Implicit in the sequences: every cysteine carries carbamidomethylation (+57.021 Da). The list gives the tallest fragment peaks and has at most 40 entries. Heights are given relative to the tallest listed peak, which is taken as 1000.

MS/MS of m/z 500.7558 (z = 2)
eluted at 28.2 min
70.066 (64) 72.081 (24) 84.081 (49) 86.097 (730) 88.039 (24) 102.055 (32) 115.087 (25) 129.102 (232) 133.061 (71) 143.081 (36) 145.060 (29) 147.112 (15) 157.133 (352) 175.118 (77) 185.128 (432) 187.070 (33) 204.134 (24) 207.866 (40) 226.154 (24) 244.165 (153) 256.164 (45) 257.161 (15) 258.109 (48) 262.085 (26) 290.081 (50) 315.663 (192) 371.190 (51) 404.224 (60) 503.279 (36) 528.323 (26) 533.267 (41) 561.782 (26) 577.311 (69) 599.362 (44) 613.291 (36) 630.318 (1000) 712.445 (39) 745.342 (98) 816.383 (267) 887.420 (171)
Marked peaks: 175.12: y1, 404.22: y3, 533.27: y4, 630.32: y5, 315.66: y5 2+, 745.34: y6, 816.38: y7, 887.42: y8, 185.13: b2, 256.16: b3, 371.19: b4, 613.29: y5-NH3, 157.13: a2, 115.09: internal-AA-CO, 143.08: internal-AA, 187.07: internal-AD, 258.11: internal-AAD, 70.07: imm. P, 86.10: imm. L/I, 88.04: imm. D, 102.06: imm. E
Candidates, best first:
1) IAADPETQR [99%]
Modified residues: none | Calculated mass: 999.4985 Da | Precursor mass error: -1.5 ppm | Share of listed intensity explained: 79% | Backbone bonds with an ion: 7 of 8 | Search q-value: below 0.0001 | Neutral mass: 999.497 Da | Order not shown by the fragments: T7-Q8

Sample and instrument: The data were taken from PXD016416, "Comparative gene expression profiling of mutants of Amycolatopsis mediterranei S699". Sample organism: Amycolatopsis mediterranei S699. Sample conditions: material: cells. The proteins had been digested by trypsin. Instrument: Q Exactive.